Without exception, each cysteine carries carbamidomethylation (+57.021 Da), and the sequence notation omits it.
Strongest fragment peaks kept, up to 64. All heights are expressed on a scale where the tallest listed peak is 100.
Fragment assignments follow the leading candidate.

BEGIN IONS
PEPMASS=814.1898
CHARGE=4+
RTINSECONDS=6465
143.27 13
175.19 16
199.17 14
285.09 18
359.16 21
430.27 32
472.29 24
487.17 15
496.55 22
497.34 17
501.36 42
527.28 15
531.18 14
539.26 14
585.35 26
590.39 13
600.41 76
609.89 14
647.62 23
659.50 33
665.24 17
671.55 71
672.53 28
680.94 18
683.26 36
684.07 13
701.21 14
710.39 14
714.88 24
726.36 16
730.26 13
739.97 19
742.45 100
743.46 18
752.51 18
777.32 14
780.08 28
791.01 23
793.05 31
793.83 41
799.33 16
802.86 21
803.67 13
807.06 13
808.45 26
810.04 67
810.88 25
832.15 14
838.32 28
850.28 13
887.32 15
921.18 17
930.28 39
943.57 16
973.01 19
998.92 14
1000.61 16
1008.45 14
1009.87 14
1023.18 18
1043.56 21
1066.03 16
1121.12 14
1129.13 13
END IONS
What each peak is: y1 175.19 | y3 359.16 | y4 430.27 | y5 501.36 | y6 600.41 | y7 671.55 | y7 M+1 672.53 | y8 742.45 | y8 M+1 743.46 | parent-H2O++++ 810.04 | y17++ 832.15 | b21++ 1008.45
Proposed sequence: GPDGAVIAEVSGIQALLGDHNLQNAAAAVAAAIR
Confidence in the match: 99%
Elemental formula: C140H233N43O46; Calculated mass: 3252.7215 Da; Intensity explained: 33%; Backbone bonds with an ion: 9 of 33; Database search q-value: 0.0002; From protein: UDP-N-acetylmuramoylalanine--D-glutamate ligase (murD, A0A2N9AIS7); Protein's organism: Methylorubrum extorquens

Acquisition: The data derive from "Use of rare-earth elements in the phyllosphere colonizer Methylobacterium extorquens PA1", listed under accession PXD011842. The sample analysed here came from Methylorubrum extorquens PA1. Conditions of this sample: strain: PA1; material: bacterial cells. Proteolytic enzyme: trypsin. Fragmentation: HCD; instrument: Orbitrap Fusion. The fragment scans are low resolution (about ±0.5 m/z).